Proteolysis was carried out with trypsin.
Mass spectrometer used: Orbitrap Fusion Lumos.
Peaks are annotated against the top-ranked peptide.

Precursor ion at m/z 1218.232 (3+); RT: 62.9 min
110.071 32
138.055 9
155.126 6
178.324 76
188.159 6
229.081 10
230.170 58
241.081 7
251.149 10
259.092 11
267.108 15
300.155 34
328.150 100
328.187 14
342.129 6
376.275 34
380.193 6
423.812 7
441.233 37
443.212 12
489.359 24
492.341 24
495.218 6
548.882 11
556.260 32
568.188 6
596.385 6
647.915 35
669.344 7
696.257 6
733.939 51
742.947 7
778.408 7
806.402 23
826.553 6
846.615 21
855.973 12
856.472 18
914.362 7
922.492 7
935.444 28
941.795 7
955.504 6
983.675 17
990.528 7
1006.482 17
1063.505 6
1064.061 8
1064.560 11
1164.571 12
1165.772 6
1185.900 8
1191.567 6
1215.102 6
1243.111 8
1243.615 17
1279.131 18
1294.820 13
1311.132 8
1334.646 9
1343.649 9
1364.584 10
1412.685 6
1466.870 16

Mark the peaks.
- imm(H), 110.071
- b2, 229.081
- whole tag, 230.170
- int LH, 251.149
- int HE, 267.108
- a3, 300.155
- b3, 328.150
- int DVL, 328.187
- y1, 376.275
- int LHE, 380.193
- y3++, 423.812
- b4, 441.233
- int DVLD, 443.212
- y2, 489.359
- y4++, 492.341
- int DLHE, 495.218
- y5++, 548.882
- b5, 556.260
- y7-H3PO4++, 647.915
- b6, 669.344
- y9-H3PO4++, 733.939
- a7, 778.408
- b7, 806.402
- y3, 846.615
- y11-H3PO4++, 855.973
- y11-H3PO4++ iso1, 856.472
- b8, 935.444
- y4, 983.675
- b9, 1006.482
- b10, 1063.505
- y6-H3PO4, 1165.772
- y7-H3PO4, 1294.820
- b13, 1364.584
- y9-H3PO4, 1466.870

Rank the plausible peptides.
[+42.0106]-ADVLDLHEAGGEDFAM[+15.9949]DEDGDES[+79.9663]IHK[+229.1629]LK[+229.1629] (confidence 99%)

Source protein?
RNA-binding protein 8A (Rbm8a, Q9CWZ3), residues 2 to 29 (shared; other genes: 1).

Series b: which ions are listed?
b2, b3, b4, b5, b6, b7, b8, b9, b10 and b13.